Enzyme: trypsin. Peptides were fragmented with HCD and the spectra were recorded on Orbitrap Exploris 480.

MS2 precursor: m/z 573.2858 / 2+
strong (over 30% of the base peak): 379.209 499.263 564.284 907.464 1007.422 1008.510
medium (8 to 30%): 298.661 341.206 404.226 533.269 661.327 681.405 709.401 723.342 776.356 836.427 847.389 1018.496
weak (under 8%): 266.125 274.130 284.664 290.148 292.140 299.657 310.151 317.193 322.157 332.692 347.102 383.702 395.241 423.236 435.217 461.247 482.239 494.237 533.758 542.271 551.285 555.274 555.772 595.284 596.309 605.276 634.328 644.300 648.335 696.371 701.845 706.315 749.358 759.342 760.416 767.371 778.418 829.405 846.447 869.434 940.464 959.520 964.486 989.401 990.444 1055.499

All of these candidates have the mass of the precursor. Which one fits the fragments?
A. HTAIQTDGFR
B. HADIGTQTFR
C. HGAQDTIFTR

The answer is A. b and y ions matched: 10 for A, 6 for B and 4 for C.

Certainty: firm, 99%
Fragment assignments: 292.140 b3-H2O; 310.151 b3; 379.209 y3; 395.241 a4; 423.236 b4; 494.237 y4; 564.284 precursor-H2O++; 595.284 y5; 634.328 b6-H2O; 706.315 y6-NH3; 723.342 y6; 749.358 b7-H2O; 767.371 b7; 836.427 y7; 907.464 y8; 1008.510 y9